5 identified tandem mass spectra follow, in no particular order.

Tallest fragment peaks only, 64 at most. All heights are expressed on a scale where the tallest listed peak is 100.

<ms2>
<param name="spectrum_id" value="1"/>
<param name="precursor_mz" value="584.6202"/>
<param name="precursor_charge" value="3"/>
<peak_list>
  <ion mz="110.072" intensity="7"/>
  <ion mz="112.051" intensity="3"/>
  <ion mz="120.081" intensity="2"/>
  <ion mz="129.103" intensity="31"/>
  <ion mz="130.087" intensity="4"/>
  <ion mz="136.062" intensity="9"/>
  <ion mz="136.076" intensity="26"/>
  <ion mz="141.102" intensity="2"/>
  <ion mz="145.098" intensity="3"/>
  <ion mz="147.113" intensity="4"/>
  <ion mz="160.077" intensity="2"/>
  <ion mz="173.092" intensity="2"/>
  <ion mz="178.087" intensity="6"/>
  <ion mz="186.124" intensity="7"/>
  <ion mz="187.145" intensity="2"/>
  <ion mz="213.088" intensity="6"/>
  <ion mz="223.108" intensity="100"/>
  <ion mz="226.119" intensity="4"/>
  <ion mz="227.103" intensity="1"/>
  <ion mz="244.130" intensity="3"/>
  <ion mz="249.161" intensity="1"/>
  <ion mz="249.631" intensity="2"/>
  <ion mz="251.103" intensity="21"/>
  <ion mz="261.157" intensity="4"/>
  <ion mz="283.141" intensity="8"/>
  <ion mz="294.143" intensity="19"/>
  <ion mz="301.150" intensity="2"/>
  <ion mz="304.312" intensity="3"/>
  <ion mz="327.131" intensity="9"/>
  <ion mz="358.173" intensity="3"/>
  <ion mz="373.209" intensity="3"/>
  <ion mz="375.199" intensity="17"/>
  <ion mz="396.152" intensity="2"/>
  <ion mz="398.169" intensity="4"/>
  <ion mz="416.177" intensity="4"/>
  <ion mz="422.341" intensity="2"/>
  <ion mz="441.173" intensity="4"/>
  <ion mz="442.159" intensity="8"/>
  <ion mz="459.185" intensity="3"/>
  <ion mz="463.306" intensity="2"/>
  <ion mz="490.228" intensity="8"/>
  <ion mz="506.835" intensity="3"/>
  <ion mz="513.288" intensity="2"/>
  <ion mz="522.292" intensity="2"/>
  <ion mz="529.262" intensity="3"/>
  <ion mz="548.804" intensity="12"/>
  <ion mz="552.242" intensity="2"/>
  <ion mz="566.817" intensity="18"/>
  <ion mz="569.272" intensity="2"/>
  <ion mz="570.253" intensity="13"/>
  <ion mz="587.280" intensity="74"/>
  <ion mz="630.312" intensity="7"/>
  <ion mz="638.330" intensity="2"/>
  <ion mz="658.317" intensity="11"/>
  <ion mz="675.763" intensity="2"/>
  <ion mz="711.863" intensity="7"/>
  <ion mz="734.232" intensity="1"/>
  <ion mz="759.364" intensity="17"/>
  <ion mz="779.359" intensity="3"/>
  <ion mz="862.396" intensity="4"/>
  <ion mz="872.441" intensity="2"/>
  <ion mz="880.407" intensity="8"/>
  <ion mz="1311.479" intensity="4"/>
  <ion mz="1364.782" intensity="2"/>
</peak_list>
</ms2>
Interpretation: SYLDGKDTITAPDNNK (very strong, 99%)
Peak identities: y1 at 147.113; y2 at 261.157; y3 at 375.199; y4 at 490.228; y5 at 587.280; y5++ at 294.143; y6 at 658.317; y7 at 759.364; y8 at 872.441; b2 at 251.103; b7 at 779.359; b8 at 880.407; y1-H2O at 129.103; y1-NH3 at 130.087; y2-NH3 at 244.130; y3-NH3 at 358.173; y5-H2O at 569.272; y5-NH3 at 570.253; b8-H2O at 862.396; a2 at 223.108; int(TA-CO) at 145.098; int(TA) at 173.092; int(GK) at 186.124; int(PD) at 213.088; int(DGK) at 301.150; int(PDN) at 327.131; int(APDN) at 398.169; int(DGKD) at 416.177; int(PDNN) at 441.173; Imm-Y at 136.076

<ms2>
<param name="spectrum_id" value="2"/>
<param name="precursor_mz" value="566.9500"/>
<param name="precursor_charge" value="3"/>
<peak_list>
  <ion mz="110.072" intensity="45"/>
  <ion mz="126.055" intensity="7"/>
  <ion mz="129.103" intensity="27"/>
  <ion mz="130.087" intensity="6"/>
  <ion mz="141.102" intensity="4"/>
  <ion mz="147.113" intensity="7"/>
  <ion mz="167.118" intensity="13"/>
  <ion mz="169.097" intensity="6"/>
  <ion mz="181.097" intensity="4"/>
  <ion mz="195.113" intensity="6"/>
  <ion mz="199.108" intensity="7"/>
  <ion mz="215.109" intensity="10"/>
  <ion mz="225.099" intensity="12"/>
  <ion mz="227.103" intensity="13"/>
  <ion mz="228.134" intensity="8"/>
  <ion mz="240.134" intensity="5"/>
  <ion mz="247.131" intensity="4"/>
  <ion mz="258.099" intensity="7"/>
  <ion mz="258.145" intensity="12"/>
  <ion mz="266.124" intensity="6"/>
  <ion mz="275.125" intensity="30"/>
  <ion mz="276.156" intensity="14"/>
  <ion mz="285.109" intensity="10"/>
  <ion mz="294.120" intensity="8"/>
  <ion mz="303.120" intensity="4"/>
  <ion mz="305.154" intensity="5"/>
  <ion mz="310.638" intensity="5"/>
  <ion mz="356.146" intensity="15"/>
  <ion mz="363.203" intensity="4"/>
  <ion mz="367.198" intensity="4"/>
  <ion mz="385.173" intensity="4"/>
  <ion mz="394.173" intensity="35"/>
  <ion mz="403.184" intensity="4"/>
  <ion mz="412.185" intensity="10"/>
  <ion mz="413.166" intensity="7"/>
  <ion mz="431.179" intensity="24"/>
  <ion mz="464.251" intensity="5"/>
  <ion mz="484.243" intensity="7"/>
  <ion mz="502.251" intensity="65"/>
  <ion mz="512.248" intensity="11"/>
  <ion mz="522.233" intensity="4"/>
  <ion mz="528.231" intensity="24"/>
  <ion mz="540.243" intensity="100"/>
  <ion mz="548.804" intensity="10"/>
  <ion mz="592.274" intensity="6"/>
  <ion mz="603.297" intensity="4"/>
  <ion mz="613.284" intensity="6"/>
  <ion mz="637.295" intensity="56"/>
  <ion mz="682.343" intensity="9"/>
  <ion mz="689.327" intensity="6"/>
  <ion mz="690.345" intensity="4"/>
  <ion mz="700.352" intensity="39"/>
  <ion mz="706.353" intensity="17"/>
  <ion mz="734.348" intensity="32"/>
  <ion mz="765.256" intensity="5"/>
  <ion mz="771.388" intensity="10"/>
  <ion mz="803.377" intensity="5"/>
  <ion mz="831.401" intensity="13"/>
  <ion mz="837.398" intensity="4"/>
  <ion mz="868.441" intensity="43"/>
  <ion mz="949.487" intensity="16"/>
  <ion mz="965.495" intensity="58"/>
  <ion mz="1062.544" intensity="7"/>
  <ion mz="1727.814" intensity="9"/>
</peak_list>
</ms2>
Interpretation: HHHQPPPPAPTPEEK (very strong, 99%)
Peak identities: y1 at 147.113; y2 at 276.156; y4 at 502.251; y5 at 603.297; y6 at 700.352; y7 at 771.388; y8 at 868.441; y9 at 965.495; y10 at 1062.544; b2 at 275.125; b3 at 412.185; b4 at 540.243; b5 at 637.295; b6 at 734.348; b7 at 831.401; y1-H2O at 129.103; y1-NH3 at 130.087; y2-H2O at 258.145; y4-H2O at 484.243; y6-H2O at 682.343; b3-H2O at 394.173; b4-H2O at 522.233; b5-NH3++ at 310.638; a2 at 247.131; a4 at 512.248; a6 at 706.353; int(PA-CO) at 141.102; int(PP-CO) at 167.118; int(PA) at 169.097; int(PT-H2O) at 181.097; int(PP) at 195.113; int(PT) at 199.108; int(PE) at 227.103; int(HQ) at 266.124; int(PEE) at 356.146; int(PPPA) at 363.203; int(PAPT) at 367.198; int(HHQ) at 403.184; int(PPAPT) at 464.251; Imm-H at 110.072

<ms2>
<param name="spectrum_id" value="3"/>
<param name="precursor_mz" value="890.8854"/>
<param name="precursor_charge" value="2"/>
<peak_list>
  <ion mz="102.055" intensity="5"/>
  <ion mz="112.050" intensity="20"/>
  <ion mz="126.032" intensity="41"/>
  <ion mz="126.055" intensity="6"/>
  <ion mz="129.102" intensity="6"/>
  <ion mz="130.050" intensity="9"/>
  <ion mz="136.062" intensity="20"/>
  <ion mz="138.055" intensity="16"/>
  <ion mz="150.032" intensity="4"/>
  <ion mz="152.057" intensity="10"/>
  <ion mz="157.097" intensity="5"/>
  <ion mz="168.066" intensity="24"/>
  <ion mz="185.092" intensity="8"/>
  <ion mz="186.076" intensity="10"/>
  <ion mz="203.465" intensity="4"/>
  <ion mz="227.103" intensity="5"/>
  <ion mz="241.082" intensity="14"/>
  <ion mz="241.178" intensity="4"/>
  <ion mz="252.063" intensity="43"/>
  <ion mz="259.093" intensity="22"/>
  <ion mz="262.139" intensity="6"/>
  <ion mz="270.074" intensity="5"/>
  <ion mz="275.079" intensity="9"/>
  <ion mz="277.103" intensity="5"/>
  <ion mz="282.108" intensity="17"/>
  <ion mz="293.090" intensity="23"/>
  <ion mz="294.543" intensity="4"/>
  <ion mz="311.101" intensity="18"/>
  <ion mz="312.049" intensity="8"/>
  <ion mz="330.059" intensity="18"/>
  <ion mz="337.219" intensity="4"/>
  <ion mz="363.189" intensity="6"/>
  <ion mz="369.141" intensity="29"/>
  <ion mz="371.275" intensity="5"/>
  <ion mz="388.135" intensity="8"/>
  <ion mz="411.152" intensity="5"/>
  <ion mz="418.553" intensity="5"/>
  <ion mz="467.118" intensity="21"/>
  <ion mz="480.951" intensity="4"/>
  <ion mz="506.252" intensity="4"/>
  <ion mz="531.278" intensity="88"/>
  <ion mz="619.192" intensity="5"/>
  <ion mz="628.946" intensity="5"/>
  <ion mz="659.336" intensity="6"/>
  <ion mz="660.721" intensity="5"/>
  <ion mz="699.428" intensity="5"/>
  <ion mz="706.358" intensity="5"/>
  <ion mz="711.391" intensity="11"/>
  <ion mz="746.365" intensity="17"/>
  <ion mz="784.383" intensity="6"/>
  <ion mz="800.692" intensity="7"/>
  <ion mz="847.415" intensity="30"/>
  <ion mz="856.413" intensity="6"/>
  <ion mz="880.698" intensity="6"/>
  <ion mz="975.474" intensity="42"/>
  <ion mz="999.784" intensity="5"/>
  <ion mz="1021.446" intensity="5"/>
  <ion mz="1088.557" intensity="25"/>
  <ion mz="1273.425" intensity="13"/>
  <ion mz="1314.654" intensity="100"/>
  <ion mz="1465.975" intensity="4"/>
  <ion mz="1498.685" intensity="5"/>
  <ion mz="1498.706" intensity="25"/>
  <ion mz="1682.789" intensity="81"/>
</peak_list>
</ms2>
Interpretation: SPS(ph)DPELQTSQPATDK (strong, 85%) / S(ph)PSDPELQTSQPATDK (very weak, 15%)
Peak identities (first sequence): y2 at 262.139; y3 at 363.189; y5 at 531.278; y6 at 659.336; y7 at 746.365; y8 at 847.415; y9 at 975.474; y10 at 1088.557; y12 at 1314.654; b2 at 185.092; b4 at 467.118; y1-H2O at 129.102; y14-H3PO4 at 1498.706; b4-H3PO4 at 369.141; a2 at 157.097; int(PE) at 227.103; Imm-E at 102.055

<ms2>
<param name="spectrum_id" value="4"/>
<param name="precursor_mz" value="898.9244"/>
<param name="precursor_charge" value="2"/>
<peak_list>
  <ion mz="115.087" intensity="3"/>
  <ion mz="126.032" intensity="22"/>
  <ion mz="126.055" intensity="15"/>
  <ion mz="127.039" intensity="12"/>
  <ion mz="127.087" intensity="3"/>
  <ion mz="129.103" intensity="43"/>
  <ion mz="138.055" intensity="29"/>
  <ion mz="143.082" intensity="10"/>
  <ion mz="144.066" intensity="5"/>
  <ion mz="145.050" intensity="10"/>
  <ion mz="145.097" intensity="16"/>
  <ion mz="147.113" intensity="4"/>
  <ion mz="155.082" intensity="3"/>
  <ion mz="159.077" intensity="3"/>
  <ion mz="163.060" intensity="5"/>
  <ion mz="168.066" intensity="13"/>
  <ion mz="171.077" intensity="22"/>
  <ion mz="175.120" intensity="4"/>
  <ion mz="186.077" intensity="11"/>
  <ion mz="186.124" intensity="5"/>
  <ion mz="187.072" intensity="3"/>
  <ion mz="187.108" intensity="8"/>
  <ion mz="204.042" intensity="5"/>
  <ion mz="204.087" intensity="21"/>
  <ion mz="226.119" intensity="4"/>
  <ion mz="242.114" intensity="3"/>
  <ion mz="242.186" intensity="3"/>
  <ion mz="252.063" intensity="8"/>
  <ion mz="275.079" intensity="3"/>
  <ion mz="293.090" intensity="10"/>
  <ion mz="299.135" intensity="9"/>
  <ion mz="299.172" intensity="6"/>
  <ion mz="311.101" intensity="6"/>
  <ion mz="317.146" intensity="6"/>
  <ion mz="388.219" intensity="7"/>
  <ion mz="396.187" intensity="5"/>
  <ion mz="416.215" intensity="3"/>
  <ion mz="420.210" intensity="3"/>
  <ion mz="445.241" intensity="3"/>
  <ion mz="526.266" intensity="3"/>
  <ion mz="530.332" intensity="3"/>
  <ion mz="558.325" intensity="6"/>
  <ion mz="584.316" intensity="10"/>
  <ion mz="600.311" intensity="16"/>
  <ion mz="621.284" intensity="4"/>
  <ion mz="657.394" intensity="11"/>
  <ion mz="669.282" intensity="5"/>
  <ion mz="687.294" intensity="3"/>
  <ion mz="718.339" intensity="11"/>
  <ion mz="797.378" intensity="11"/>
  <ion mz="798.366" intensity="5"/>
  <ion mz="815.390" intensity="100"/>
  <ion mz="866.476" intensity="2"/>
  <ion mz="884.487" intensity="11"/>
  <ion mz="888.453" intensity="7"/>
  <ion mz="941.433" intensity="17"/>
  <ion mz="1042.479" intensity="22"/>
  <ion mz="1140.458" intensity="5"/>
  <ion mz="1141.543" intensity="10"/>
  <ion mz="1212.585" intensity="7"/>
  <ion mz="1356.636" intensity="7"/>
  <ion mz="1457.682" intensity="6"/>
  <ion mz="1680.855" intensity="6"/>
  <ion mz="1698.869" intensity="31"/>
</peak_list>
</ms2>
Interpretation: KLTGSAVTGS(ph)PPSNSGEK (very strong, 98%)
Peak identities: y1 at 147.113; y4 at 420.210; y6 at 621.284; y7 at 718.339; y8 at 815.390; y11 at 1140.458; b2 at 242.186; b6 at 558.325; b7 at 657.394; y1-H2O at 129.103; y8-H2O at 797.378; y8-NH3 at 798.366; y10-H3PO4 at 941.433; y11-H3PO4 at 1042.479; y12-H3PO4 at 1141.543; y13-H3PO4 at 1212.585; y15-H3PO4 at 1356.636; y16-H3PO4 at 1457.682; b10-H3PO4 at 884.487; a6 at 530.332; int(PSN) at 299.135; int(TGSA) at 317.146; int(PPSN) at 396.187

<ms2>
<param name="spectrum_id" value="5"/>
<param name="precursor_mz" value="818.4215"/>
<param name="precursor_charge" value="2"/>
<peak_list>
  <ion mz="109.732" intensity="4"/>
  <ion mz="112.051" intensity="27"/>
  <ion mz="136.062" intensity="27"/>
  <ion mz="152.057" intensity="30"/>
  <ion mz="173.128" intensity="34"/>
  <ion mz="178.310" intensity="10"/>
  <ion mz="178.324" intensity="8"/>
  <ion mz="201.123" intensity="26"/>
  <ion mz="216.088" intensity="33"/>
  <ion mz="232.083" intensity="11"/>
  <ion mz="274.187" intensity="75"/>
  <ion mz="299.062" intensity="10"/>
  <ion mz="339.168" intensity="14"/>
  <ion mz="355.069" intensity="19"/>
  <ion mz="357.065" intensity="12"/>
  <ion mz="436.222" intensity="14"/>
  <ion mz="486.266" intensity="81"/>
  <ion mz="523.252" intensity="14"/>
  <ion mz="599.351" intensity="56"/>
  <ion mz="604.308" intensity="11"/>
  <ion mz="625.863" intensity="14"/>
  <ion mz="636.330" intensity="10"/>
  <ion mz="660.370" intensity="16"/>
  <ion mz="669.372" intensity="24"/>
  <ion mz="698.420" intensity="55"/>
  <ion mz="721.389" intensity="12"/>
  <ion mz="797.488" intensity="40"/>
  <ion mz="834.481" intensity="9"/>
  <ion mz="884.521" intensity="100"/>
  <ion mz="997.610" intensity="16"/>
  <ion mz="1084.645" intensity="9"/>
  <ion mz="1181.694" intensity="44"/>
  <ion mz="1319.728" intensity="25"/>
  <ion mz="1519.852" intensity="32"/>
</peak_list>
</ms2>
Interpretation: SISS(ph)PSLSVVLPDVR (strong, 95%)
Peak identities: y2 at 274.187; y4 at 486.266; y5 at 599.351; y6 at 698.420; y7 at 797.488; y8 at 884.521; y9 at 997.610; y10 at 1084.645; y11 at 1181.694; b2 at 201.123; y12-H3PO4++ at 625.863; y13-H3PO4++ at 669.372; a2 at 173.128

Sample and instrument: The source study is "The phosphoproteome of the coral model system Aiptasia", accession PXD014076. The material is from Exaiptasia diaphana. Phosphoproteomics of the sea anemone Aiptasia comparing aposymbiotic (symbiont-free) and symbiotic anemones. Proteolysis was carried out with trypsin. Charge deconvolution was applied to those fragments whose charge was readable.